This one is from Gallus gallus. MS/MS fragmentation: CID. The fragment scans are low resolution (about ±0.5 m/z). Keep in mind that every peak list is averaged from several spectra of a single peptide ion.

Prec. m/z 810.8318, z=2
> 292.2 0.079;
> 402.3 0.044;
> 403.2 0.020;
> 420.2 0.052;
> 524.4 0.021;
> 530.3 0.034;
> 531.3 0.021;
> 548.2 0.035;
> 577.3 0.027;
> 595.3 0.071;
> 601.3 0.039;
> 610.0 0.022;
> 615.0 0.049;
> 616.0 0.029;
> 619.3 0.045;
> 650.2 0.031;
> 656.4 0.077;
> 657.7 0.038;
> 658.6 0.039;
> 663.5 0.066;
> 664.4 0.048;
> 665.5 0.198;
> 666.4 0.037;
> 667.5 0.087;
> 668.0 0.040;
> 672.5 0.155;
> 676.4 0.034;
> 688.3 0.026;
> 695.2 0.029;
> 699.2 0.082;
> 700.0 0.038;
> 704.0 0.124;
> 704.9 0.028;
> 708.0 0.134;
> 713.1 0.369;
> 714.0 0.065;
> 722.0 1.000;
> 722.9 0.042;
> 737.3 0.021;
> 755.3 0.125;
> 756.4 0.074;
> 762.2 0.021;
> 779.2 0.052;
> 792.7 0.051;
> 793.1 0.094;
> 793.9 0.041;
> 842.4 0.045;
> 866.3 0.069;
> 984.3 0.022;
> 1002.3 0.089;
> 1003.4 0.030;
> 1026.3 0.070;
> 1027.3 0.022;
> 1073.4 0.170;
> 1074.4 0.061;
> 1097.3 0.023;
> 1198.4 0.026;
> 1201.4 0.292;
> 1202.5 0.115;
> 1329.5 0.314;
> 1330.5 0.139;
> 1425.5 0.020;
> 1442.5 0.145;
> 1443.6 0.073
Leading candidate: VDAHTAC(cam)SC(cam)AQQLC(cam)
Assignment confidence: secure
Other possibilities: none found
Molecular formula: C62H101N21O24S3 | Theoretical neutral mass: 1619.6490 Da
Fragment ions:
y(2)+ 292.2
y(3)+ 420.2
y(4)+ 548.2
y(5)+ 619.3
y(6)+ 779.2
y(7)+ 866.3
y(8)+ 1026.3
y(9)+ 1097.3
y(10)+ 1198.4
y(12)++ 704.0
b(6)+ 595.3
b(7)+ 755.3
b(8)+ 842.4
b(9)+ 1002.3
b(10)+ 1073.4
b(11)+ 1201.4
b(12)+ 1329.5
b(12)++ 665.5
b(13)+ 1442.5
b(13)++ 722.0
y(4)-H2O+ 530.3
y(6)-NH3+ 762.2
b(6)-H2O+ 577.3
b(7)-H2O+ 737.3
b(9)-H2O+ 984.3
b(13)-NH3+ 1425.5
b(7)+ 13C 756.4
b(9)+ 13C 1003.4
y(8)+ 13C 1027.3
b(10)+ 13C 1074.4
b(11)+ 13C 1202.5
b(12)+ 13C 1330.5
b(13)+ 13C 1443.6